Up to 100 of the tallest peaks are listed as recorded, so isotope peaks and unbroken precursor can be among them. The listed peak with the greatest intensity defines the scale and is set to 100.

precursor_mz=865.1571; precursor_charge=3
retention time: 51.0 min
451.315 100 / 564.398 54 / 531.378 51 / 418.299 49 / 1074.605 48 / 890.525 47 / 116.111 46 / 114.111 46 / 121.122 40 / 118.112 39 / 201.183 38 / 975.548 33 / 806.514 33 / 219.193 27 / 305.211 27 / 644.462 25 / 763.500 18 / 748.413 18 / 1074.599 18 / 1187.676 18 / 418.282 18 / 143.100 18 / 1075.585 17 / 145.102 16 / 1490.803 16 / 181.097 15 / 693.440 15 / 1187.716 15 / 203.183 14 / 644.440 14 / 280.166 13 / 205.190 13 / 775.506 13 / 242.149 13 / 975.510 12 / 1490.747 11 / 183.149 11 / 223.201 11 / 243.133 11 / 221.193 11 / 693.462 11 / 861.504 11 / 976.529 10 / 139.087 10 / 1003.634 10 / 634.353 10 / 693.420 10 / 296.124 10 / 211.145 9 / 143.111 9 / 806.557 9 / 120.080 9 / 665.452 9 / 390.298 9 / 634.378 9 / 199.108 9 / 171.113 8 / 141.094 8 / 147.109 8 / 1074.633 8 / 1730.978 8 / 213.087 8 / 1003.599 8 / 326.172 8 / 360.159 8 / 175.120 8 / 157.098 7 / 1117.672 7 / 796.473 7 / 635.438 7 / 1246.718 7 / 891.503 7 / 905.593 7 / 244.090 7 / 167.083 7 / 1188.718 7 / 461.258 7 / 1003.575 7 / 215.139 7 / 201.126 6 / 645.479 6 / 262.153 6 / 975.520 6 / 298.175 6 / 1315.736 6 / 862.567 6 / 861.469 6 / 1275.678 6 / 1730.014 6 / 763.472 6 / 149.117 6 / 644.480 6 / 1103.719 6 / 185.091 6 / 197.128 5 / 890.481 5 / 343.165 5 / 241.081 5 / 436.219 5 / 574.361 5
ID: [+304.2054]-ILLMDLNEEDPTVLELK[+304.2054]
Certainty: very strong, 99%
Could also be: nothing close
Monoisotopic mass: 2592.4546 Da
Precursor mass error: -2.0 ppm
Backbone bonds with an ion: 14 of 16
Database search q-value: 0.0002
Protein: Paraoxonase (PON1, A0ABI7WBS0)
Location: 85-101
Residues the ladder does not order: E9-D10, P11-T12
Marked peaks: 451.315 y1 | 564.398 y2 | 531.378 b2 | 418.299 b1 | 890.525 b5 | 116.111 reporter ion | 114.111 reporter ion | 121.122 reporter ion | 118.112 reporter ion | 806.514 y4 | 305.211 intact tag | 644.462 b3 | 693.440 y3 | 280.166 int. PTV-H2O | 775.506 b4 | 975.510 y14^2 | 1490.747 b10 | 390.298 a1 | 1003.599 b6 | 360.159 int. LMD | 1117.672 b7 | 1246.718 b8 | 905.593 y5 | 298.175 int. PTV | 1103.719 y7

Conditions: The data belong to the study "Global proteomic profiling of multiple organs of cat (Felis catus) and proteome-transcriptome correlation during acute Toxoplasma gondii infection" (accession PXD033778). Taxon: Felis catus. Recorded for this sample: time: 7 days post-infection. Protease: trypsin. Instrument | TripleTOF 5600.